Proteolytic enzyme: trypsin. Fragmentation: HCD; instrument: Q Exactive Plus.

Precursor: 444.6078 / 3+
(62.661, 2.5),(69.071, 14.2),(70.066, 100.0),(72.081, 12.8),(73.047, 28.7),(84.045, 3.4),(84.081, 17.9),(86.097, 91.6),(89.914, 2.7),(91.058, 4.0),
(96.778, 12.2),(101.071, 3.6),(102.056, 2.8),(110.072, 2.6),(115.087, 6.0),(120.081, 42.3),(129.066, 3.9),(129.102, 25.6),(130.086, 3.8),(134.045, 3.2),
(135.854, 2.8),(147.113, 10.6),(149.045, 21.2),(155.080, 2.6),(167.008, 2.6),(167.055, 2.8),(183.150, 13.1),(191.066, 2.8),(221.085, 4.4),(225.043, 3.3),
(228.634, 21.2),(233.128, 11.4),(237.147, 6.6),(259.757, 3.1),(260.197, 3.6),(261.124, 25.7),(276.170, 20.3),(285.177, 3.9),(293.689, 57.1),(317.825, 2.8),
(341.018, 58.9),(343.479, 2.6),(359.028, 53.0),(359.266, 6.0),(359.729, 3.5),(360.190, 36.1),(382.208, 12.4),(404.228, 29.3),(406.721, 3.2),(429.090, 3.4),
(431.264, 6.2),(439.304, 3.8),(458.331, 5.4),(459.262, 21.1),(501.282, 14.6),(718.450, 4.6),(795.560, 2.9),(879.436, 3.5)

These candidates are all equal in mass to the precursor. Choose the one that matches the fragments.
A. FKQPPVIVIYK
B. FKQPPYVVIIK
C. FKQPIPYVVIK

Answer: C

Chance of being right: 99%
Fragment ions: y1 = 147.113; y2 = 260.197; y3 = 359.266; y4 = 458.331; y6 = 718.450; y6^2 = 359.729; b2 = 276.170; b3 = 404.228; b4 = 501.282; y1-H2O = 129.102; y1-NH3 = 130.086; internal PYV = 360.190; internal PYVV = 459.262; imm P = 70.066; imm V = 72.081; imm Q-NH3 = 84.045; imm K-NH3 = 84.081; imm L/I = 86.097; imm Q = 101.071; imm F = 120.081